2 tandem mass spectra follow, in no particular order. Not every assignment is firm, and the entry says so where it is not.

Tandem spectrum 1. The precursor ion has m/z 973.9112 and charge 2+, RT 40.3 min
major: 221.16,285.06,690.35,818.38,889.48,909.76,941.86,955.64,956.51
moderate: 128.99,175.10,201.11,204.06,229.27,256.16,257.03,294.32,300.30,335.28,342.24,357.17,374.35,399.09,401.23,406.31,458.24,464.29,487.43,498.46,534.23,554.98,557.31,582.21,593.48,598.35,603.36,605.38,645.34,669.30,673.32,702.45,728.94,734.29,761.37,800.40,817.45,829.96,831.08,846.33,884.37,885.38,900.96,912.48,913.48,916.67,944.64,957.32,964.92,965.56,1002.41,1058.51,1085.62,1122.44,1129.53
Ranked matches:
- M(ox)HGGAQAEM(ox)IAGAPEEC(cam)R | 65%
- M(ox)HGGAQSEMIAGAPEEC(cam)R | 30%
Another sequence also explains some of the peaks.
Peak annotations for the first candidate: y5 at 690.35, b2 at 285.06, y8 at 889.48, y7 at 818.38, y5-NH3 at 673.32, y2 at 335.28, a2 at 257.03, b3 at 342.24, b6 at 598.35, y7-H2O at 800.40, y6 at 761.37, b7 at 669.30, y3 at 464.29, y9 at 1002.41, b10 at 1058.51, b4 at 399.09, b11 at 1129.53, y1 at 175.10, precursor-H2O^2+ at 964.92

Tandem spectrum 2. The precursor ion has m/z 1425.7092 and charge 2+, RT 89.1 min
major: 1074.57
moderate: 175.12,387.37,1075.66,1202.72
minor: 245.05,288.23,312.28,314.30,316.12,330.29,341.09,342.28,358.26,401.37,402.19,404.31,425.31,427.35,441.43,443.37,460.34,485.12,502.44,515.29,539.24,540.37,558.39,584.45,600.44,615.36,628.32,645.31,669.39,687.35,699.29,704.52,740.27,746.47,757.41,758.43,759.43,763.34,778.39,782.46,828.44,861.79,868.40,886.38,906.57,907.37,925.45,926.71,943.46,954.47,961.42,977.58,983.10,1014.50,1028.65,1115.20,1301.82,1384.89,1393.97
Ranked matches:
- ESLLDEAQGADC(cam)LM(ox)VKPAGAYLDVLR | 80%
- ESLLDEAQGADC(cam)LM(ox)VKPAGAYLDIVR | 20%
Another sequence also explains some of the peaks.
Peak annotations for the first candidate: y10 at 1074.57, y3 at 387.37, y11 at 1202.72, y1 at 175.12, y10 M+1 at 1075.66, y2 at 288.23, b3-H2O at 312.28, y6 at 778.39, y8 at 906.57, y4 at 502.44, y9 at 977.58, y12 at 1301.82, b5-H2O at 540.37, b4-H2O at 425.31, b6 at 687.35, b8 at 886.38, b6-H2O at 669.39, b3 at 330.29, b5 at 558.39, b8-H2O at 868.40, b9-H2O at 925.45, b4 at 443.37, b9 at 943.46, y18^2+ at 983.10, b7 at 758.43, y5 at 615.36, b10 at 1014.50

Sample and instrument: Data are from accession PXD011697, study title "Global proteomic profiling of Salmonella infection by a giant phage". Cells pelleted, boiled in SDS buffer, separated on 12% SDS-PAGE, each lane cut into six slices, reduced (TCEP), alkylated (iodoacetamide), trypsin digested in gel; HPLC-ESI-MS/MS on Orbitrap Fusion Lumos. Recorded for this sample: organism: Salmonella enterica serovar Typhimurium; material: cells; medium: M9CA medium with glucose. Enzymatic digestion was performed using trypsin. Recorded on Orbitrap Fusion Lumos. Fragment masses are of low resolution, good to about 0.5 m/z.